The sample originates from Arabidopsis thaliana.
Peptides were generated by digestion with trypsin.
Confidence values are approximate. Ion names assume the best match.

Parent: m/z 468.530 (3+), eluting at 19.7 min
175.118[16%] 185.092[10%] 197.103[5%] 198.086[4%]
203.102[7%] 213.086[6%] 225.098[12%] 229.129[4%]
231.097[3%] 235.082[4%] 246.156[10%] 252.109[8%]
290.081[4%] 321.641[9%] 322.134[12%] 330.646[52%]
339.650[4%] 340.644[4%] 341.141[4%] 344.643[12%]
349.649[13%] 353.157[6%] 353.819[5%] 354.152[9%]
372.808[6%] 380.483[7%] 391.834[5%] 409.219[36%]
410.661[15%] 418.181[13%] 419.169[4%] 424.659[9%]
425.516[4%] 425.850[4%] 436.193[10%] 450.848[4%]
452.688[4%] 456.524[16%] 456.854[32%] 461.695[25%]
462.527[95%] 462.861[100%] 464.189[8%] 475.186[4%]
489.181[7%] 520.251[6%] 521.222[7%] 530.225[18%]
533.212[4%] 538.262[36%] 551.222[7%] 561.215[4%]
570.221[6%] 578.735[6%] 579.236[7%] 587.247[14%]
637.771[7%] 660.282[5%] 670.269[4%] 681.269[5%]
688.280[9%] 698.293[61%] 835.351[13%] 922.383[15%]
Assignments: y1 175.118 | internal-HS-CO 197.103 | a2 203.102 | b2-H2O 213.086 | internal-HS 225.098 | y2-NH3 229.129 | b2 231.097 | y2 246.156 | internal-NH 252.109 | internal-C[Carbamidomethyl]E 290.081 | y5-H2O²⁺ 340.644 | b6-H2O²⁺ 344.643 | y5²⁺ 349.649 | internal-TNH 353.157 | y8³⁺ 353.819 | y9³⁺ 391.834 | y3 409.219 | y6²⁺ 418.181 | b7-H2O²⁺ 424.659 | y10³⁺ 425.516 | y10³⁺+i 425.850 | y7-H2O²⁺ 452.688 | y7²⁺ 461.695 | p-H2O³⁺ 462.527 | p-H2O³⁺+i 462.861 | b4-H2O 464.189 | b8-H2O²⁺ 489.181 | y4-H2O 520.251 | y8-H2O²⁺ 521.222 | y8²⁺ 530.225 | y4 538.262 | b5-H2O 551.222 | y9-NH3²⁺ 578.735 | y9-NH3²⁺+i 579.236 | y9²⁺ 587.247 | y10²⁺ 637.771 | y5-NH3 681.269 | b6-H2O 688.280 | y5 698.293 | y6 835.351 | y7 922.383
Proposed sequence: ETNHSHC[Carbamidomethyl]EYAR (firm)
Modifications: carbamidomethylation on C7
Matched intensity: 73%
Measured neutral mass: 1402.568 Da
Order taken from the database: none